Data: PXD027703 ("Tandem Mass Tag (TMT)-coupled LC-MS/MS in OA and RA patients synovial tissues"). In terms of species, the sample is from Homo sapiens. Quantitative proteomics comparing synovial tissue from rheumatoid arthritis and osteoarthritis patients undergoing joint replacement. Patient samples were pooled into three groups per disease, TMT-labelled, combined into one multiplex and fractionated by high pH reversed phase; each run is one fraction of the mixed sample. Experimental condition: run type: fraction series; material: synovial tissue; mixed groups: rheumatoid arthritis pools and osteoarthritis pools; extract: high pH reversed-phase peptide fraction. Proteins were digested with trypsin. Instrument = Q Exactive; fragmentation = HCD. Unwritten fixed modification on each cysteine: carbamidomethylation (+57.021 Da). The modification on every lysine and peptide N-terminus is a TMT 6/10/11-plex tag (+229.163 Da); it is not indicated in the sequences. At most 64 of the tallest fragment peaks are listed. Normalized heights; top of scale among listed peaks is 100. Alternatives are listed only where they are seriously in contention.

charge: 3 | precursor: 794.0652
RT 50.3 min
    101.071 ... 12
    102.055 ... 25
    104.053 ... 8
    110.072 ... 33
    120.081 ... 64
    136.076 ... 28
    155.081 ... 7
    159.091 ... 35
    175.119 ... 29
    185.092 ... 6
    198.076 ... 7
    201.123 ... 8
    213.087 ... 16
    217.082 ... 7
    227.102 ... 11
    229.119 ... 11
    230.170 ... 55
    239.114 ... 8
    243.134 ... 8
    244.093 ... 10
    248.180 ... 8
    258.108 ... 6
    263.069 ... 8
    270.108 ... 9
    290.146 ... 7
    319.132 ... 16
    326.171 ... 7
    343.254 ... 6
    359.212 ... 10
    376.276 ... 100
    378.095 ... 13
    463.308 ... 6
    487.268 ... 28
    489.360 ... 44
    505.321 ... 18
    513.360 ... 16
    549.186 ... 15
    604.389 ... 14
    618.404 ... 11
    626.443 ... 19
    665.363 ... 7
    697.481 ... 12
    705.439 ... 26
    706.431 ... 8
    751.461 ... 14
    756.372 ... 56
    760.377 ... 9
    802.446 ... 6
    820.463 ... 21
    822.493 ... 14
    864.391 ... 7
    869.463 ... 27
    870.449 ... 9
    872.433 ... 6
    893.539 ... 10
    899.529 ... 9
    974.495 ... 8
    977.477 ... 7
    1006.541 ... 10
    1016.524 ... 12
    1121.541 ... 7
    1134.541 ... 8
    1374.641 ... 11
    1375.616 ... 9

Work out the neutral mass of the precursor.
2379.174 Da, which is the difference m/z − 1.00728 multiplied by 3.

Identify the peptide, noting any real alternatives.
EQPGDLFNEDWDSELK, high, 99%

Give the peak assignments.
376.276 y1+, 120.081 Imm-F, 756.372 b5+, 230.170 cleaved tag, 489.360 y2+, 159.091 Imm-W, 487.268 b2+, 869.463 b6+, 705.439 y4+, 102.055 Imm-E, 820.463 y5+, 1016.524 b7+, 101.071 Imm-Q, 618.404 y3+, 229.119 internal DL, 1374.641 b10+, 1006.541 y6+, 359.212 b1+, 244.093 internal NE, 270.108 internal PGD, 243.134 internal EL, 201.123 internal DL-CO, 217.082 internal SE, 155.081 internal PG, 802.446 y5-H2O+

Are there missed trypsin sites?
There are none.

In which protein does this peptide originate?
Coordinator of PRMT5 and differentiation stimulator (COPRS, Q9NQ92), residues 106 to 121.